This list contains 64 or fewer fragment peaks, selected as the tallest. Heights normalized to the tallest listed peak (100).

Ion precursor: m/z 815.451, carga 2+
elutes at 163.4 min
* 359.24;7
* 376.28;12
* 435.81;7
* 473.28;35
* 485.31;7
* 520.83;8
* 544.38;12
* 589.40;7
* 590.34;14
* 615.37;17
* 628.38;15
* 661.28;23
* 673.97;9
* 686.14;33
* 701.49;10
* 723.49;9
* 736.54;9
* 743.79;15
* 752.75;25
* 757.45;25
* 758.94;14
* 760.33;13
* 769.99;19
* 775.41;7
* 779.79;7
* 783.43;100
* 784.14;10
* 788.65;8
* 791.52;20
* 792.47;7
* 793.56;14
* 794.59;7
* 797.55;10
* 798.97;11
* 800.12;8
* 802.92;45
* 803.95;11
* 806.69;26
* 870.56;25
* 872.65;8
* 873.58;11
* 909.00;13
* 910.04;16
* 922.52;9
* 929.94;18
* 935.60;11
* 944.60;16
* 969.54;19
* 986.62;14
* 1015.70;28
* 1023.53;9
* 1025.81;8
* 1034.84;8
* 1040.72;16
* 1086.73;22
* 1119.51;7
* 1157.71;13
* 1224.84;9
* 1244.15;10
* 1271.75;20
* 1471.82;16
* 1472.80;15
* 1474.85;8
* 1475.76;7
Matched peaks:
- y5, 590.34
- y6, 661.28
- y7, 760.33
- y8, 873.58
- y9, 944.60
- y10, 1015.70
- y11, 1086.73
- y12, 1157.71
- y13, 1271.75
- b1, 359.24
- b2, 473.28
- b3, 544.38
- b4, 615.37
- b6, 757.45
- b7, 870.56
- b8, 969.54
- b9, 1040.72
- b11, 1224.84
- b9-NH3, 1023.53
- precursor-H2O++, 806.69
Rank 1: [TMT6plex]-ENAAAALVALAC[Carbamidomethyl]AR
ID confidence: very strong
Formula: C66[13C]4H121N20[15N]O21S
Matched intensity: 36%
Protein: Isoform 5 of Probable E3 ubiquitin-protein ligase HECTD4 (HECTD4, Q9Y4D8-5)
Location: 219-232
Measured neutral mass: 1628.887 Da

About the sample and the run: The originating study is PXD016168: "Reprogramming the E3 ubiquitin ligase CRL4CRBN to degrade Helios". The sample material stems from Homo sapiens. The proteins underwent trypsin digestion. Note that the data were acquired on Orbitrap Fusion Lumos with CID fragmentation. Expect fragment mass errors of up to 0.5 m/z.